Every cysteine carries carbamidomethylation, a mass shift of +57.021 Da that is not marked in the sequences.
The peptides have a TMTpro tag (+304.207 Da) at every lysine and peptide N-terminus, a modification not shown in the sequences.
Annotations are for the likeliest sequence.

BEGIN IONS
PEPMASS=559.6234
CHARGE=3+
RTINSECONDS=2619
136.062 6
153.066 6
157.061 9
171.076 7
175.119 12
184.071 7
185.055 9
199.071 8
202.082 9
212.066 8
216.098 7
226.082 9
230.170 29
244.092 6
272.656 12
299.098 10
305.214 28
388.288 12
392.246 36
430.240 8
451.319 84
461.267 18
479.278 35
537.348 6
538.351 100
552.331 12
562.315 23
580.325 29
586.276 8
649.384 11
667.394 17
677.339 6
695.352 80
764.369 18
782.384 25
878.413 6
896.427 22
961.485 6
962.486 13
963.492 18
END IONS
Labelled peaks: 184.071 SN-H2O internal; 202.082 SN internal; 216.098 NE-CO internal; 226.082 NE-H2O internal; 244.092 NE internal; 305.214 cleaved tag; 392.246 b1; 451.319 y1; 461.267 b2-H2O; 479.278 b2; 538.351 y2; 552.331 a3; 562.315 b3-H2O; 580.325 b3; 649.384 y3-H2O; 667.394 y3; 677.339 b4-H2O; 695.352 b4; 764.369 b5-H2O; 782.384 b5; 878.413 b6-H2O; 896.427 b6
Best candidate: SSTDSNNESK (99%)
Mods: only the fixed ones; Elemental formula: C55[13C]14H115N15[15N]4O28; Calculated mass: 1675.8510 Da; Mass error: -1.6 ppm; Intensity explained: 76%; Bonds covered: 9 of 9

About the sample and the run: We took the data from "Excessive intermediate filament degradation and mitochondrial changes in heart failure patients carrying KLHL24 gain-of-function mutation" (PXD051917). The sample was obtained from Homo sapiens. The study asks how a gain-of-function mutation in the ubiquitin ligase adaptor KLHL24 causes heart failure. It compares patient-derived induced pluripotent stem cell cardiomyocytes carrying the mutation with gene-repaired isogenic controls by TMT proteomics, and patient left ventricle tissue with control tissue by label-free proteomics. The protease here was trypsin. Tandem mass spectra were obtained on Orbitrap Exploris 480 by means of HCD fragmentation.